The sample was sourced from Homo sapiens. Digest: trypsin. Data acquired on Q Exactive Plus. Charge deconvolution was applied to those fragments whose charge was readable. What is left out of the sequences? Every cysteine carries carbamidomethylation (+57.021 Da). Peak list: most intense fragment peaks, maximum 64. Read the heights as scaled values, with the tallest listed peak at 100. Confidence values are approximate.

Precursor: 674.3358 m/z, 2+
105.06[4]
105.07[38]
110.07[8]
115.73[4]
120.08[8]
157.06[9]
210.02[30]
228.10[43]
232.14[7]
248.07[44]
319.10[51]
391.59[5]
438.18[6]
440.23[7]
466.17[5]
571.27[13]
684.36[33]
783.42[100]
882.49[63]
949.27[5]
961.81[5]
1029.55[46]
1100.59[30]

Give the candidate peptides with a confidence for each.
SCAFVVLMAHGR, near certain

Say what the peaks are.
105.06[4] [?]
105.07[38] [?]
110.07[8] [immonium H]
115.73[4] [?]
120.08[8] [immonium F]
157.06[9] [?]
210.02[30] [?]
228.10[43] [?]
232.14[7] [y2]
248.07[44] [b2]
319.10[51] [b3]
391.59[5] [?]
438.18[6] [a4]
440.23[7] [y4]
466.17[5] [b4]
571.27[13] [y5]
684.36[33] [y6]
783.42[100] [y7]
882.49[63] [y8]
949.27[5] [?]
961.81[5] [?]
1029.55[46] [y9]
1100.59[30] [y10]

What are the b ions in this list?
b2, b3 and b4.

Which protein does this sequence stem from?
Caspase-14 (CASP14, P31944), residues 80 to 91.

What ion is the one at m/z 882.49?
The peak at m/z 882.49 is the ion y8, which here means the last 8 residues (VVLMAHGR), charge 1+.

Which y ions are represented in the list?
y2, y4, y5, y6, y7, y8, y9 and y10.